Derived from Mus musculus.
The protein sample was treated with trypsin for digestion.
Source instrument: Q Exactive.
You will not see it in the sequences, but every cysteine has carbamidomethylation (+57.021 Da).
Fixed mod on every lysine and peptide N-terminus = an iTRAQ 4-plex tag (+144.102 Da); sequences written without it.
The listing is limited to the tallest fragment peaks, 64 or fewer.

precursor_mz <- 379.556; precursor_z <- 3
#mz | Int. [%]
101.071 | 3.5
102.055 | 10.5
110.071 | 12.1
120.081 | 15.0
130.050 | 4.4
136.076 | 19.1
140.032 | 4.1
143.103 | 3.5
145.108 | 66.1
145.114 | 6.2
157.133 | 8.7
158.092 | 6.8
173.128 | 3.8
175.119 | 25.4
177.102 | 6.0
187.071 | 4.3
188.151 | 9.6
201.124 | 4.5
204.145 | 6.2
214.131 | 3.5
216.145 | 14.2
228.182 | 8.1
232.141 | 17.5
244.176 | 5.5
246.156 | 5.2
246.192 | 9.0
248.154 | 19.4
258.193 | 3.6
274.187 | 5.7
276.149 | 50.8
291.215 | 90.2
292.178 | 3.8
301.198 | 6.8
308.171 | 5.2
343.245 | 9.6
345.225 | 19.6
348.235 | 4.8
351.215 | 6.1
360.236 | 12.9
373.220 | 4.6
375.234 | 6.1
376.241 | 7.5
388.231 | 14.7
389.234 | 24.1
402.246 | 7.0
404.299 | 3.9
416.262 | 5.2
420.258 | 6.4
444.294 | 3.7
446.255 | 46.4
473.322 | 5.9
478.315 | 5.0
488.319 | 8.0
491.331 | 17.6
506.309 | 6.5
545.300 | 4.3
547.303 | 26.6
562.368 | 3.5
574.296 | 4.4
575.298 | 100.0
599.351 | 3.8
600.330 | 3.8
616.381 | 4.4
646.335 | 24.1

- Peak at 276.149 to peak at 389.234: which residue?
  Here the gap is 113.085, a match for leucine or isoleucine (L/I) with its residue mass of 113.084.

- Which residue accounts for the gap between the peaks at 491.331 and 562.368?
  The distance between the peaks is 71.037, which fits the residue mass of alanine (A), 71.037.

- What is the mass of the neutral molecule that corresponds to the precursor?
  1135.646 Da. Working: subtract the proton mass 1.00728 from the m/z, then multiply by 3.

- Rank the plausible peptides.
  MLGEALSK, probability 98%

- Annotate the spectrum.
  m/z 102.055: E immonium
m/z 145.108: tag ion
m/z 173.128: int LS-28
m/z 187.071: int GE
m/z 201.124: int LS
m/z 248.154: a1
m/z 274.187: y1-17
m/z 276.149: b1
m/z 291.215: y1
m/z 360.236: y2-18
m/z 389.234: b2
m/z 446.255: b3
m/z 473.322: y3-18
m/z 491.331: y3
m/z 547.303: a4
m/z 562.368: y4
m/z 575.298: b4
m/z 646.335: b5